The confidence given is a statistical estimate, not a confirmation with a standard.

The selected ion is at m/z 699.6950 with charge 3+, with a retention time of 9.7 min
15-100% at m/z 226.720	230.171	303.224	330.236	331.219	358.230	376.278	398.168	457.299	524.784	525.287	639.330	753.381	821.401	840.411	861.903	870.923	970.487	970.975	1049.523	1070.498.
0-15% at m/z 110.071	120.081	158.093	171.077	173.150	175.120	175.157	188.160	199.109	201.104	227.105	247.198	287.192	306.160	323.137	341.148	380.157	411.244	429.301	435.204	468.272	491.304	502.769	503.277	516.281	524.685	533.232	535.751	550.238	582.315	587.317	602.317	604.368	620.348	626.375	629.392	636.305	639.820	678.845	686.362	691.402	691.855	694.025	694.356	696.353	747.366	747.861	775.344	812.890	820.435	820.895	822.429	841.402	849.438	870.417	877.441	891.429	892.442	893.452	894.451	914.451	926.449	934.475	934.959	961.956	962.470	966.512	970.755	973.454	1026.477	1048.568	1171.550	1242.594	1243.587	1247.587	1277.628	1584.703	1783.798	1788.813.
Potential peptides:
#1 [TMT6plex]-QVFSEGGDTGNREDK[TMT6plex] (99%)
Modified residues: a TMT 6/10/11-plex tag on the N-terminus and a TMT 6/10/11-plex tag on K15 | Theoretical neutral mass: 2096.0540 Da | Precursor error: +4.4 ppm | Intensity explained: 35% | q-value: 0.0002 | Neutral mass: 2096.063 Da
Peak labels: {"120.081": "imm F", "230.171": "cleaved tag", "330.236": "a1", "358.230": "b1", "376.278": "y1", "429.301": "a2", "457.299": "b2", "491.304": "y2", "516.281": "y7-NH3++", "524.784": "y7++", "582.315": "y8++", "604.368": "b3", "620.348": "y3", "639.330": "y10++", "691.402": "b4", "694.025": "p-NH3+++", "694.356": "p-NH3+++ isotope", "747.366": "y12++", "820.435": "b5", "820.895": "y13++", "861.903": "y14-NH3++", "870.417": "y14++", "934.475": "b7", "1048.568": "y7", "1049.523": "b8", "1277.628": "y10"}

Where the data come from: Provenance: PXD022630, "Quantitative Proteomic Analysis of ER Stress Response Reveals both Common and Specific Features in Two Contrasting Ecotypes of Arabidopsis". The sample was taken from Arabidopsis thaliana. Conditions of this sample: material: whole seedlings. enzyme=trypsin. How were the spectra acquired? On Q Exactive, using HCD.